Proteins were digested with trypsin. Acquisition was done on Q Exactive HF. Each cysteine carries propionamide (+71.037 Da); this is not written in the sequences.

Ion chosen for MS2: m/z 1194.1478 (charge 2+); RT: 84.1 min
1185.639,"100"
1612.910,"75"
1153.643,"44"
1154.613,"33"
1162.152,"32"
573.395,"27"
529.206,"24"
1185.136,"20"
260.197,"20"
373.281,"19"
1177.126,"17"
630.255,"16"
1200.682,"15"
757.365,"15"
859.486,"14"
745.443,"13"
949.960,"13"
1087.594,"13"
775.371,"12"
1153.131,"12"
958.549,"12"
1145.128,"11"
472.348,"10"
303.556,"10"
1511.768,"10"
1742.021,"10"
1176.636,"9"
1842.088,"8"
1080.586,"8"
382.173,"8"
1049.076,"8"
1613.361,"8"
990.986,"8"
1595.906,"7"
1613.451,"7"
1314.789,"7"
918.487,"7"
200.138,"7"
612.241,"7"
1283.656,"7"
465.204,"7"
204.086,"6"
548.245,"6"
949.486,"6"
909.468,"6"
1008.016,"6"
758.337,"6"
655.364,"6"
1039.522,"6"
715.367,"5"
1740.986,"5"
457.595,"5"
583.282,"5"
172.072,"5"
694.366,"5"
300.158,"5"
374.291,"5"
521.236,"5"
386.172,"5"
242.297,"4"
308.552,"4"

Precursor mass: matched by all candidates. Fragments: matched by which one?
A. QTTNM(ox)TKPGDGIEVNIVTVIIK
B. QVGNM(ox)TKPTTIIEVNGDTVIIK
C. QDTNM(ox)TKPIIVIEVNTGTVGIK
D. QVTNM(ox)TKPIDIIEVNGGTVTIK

The peptide is QVGNM(ox)TKPTTIIEVNGDTVIIK (B).

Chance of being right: 0.99
Peak labels: 172.07: int(GN), 200.14: a2, 260.20: y2, 373.28: y3, 382.17: b4-NH3, 472.35: y4, 529.21: b5-NH3, 573.40: y5, 583.28: b6-CH4SO, 630.26: b6-NH3, 655.36: int(PTTIIE), 715.37: b13++, 745.44: y7, 757.37: b7-H2O, 758.34: b7-NH3, 775.37: b7, 859.49: y8, 949.96: b18-NH3++, 958.55: y9, 1008.02: b19++, 1080.59: y20++, 1087.59: y10, 1185.14: precursor-H2O++, 1185.64: precursor-NH3++, 1200.68: y11, 1283.66: b12-NH3, 1511.77: b14-NH3, 1595.91: y15-NH3, 1612.91: y15, 1740.99: y16